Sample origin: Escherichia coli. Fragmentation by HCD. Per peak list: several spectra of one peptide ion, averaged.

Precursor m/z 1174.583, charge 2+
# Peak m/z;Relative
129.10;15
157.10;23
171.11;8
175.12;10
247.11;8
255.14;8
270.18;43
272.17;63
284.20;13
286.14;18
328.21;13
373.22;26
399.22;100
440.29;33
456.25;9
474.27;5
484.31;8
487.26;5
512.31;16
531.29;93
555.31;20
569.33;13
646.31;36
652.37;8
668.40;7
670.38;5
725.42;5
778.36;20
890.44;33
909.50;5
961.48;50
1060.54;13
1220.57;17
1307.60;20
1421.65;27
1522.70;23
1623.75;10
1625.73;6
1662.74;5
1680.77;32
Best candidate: [+43.0058]-IIGIDLGTTNSC[+57.0215]VAIMDGTTPR
Confidence in the match: 0.99
Monoisotopic mass: 2347.1512 Da
Backbone bonds with an ion: 19 of 21
Protein match: Chaperone protein DnaK (dnaK, P0A6Y8)
Residues: 4-25
Residues the ladder does not order: G3-I4, I15-M16
Peak annotations:
129.10: a1
157.10: b1
171.11: internal-IG
175.12: y1
255.14: y2-NH3
270.18: b2
272.17: y2
284.20: internal-IGI
286.14: internal-GID
373.22: y3
399.22: internal-IGID
440.29: b4
474.27: y4
531.29: y5
555.31: b5
646.31: y6
668.40: b6
725.42: b7
890.44: y8
909.50: b9-H2O
961.48: y9
1060.54: y10
1220.57: y11
1307.60: y12
1421.65: y13
1522.70: y14
1623.75: y15
1680.77: y16